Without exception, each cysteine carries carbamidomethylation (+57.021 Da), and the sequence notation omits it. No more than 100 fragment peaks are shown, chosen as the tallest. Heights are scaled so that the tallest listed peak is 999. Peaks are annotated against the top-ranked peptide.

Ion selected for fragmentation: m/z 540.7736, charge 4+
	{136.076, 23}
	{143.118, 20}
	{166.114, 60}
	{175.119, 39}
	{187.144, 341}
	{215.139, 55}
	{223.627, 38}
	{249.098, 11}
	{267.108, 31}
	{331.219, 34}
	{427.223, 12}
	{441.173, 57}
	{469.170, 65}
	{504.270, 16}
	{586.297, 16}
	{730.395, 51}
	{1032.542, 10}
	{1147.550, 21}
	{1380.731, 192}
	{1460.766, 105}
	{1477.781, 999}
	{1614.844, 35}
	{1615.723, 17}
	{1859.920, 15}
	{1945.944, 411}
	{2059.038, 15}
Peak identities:
175.119 → y1
331.219 → y2
166.114 → y2++
223.627 → y3++
504.270 → y8++
1380.731 → y11
1477.781 → y12
1614.844 → y13
1945.944 → y16
2059.038 → y17
215.139 → b2
1460.766 → y12-NH3
730.395 → y12-H2O++
187.144 → a2
249.098 → int EH-H2O
267.108 → int EH
469.170 → int SDEH
136.076 → immonium Y
Candidate sequences:
#1 TLSDEHPPLYYALVDDRR | 0.99
Mods: none
Share of listed intensity explained: 94%
Bonds covered: 9 of 17
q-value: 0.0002
Order taken from the database: S3-E5, P8-Y10, Y11-D15

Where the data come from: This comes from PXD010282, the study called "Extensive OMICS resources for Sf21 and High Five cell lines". The study's record names Spodoptera frugiperda and Trichoplusia ni. Sample conditions: strain: High Five; material: cells; extract: tryptic peptides, high pH reversed-phase prefractionated; method: MaxQuant Andromeda peak list, HCD FTMS. Protease for the digest: trypsin. Fragment m/z values are singly charged equivalents where a charge could be assigned, and as recorded otherwise.